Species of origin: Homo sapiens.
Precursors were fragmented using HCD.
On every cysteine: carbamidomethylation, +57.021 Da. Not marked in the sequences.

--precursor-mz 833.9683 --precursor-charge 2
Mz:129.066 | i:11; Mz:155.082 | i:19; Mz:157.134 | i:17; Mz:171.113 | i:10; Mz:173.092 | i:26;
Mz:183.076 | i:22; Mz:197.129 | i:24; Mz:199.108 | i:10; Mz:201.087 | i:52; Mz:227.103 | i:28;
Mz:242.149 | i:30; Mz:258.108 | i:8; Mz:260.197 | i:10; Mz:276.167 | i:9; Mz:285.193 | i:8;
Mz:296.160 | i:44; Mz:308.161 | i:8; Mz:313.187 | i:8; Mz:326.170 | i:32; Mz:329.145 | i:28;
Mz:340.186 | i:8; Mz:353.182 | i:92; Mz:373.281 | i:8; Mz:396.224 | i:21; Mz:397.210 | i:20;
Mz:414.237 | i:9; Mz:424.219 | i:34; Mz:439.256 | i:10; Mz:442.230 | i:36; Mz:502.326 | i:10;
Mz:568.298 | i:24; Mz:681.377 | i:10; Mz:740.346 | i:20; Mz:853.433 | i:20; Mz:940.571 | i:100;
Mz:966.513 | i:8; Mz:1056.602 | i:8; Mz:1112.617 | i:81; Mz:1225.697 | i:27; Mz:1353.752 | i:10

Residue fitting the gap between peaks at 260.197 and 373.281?
The peaks are 113.084 apart, matching leucine or isoleucine (L/I) with residue mass 113.084.

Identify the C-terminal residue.
Lysine, i.e. K.

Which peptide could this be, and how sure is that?
EALGAIGDPEVLEILK, 0.99

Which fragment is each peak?
129.066 int. GA; 171.113 int. LG; 173.092 a2; 183.076 b2-H2O; 199.108 int. PE-CO; 201.087 b2; 227.103 int. PE; 242.149 int. ALG; 260.197 y2; 296.160 b3-H2O; 308.161 int. PEV-H2O; 313.187 int. ALGA; 326.170 int. PEV; 353.182 b4-H2O; 373.281 y3; 414.237 a5; 424.219 b5-H2O; 439.256 int. PEVL; 442.230 b5; 502.326 y4; 568.298 int. PEVLE; 681.377 int. PEVLEI; 940.571 y8; 1112.617 y10; 1225.697 y11; 1353.752 y13

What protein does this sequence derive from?
Deoxyhypusine hydroxylase (DOHH, Q9BU89), residues 93 to 108.

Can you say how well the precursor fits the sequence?
Compared with the calculated m/z (833.9667), the error amounts to +1.9 ppm.